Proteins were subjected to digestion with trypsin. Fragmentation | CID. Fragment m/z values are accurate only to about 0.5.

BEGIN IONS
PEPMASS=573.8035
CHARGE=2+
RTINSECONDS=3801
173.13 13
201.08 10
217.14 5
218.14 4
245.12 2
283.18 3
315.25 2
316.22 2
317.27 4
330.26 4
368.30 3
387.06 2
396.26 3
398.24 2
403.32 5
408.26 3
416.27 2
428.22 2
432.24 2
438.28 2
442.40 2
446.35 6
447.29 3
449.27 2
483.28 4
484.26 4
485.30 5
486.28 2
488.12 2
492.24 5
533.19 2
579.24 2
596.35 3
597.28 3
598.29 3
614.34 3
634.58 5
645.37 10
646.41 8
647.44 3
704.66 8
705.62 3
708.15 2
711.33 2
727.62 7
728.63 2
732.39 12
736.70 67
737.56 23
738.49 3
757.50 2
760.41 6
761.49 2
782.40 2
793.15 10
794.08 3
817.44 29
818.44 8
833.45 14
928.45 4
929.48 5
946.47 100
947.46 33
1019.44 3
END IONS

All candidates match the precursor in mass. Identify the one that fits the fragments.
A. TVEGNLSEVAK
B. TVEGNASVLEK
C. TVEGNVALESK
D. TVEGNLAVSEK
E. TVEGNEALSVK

Option A. Count of matched b and y ions: 13 for A, 8 for B, 7 for C, 9 for D and 8 for E.

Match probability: 0.99
Ion assignments: 218.14 y2+, 317.27 y3+, 446.35 y4+, 760.41 y7+, 817.44 y8+, 946.47 y9+, 201.08 b2+, 330.26 b3+, 387.06 b4+, 614.34 b6+, 928.45 y9-H2O+, 483.28 b5-H2O+, 484.26 b5-NH3+, 596.35 b6-H2O+, 597.28 b6-NH3+, 173.13 a2+, 447.29 y4+ 13C, 761.49 y7+ 13C, 818.44 y8+ 13C, 947.46 y9+ 13C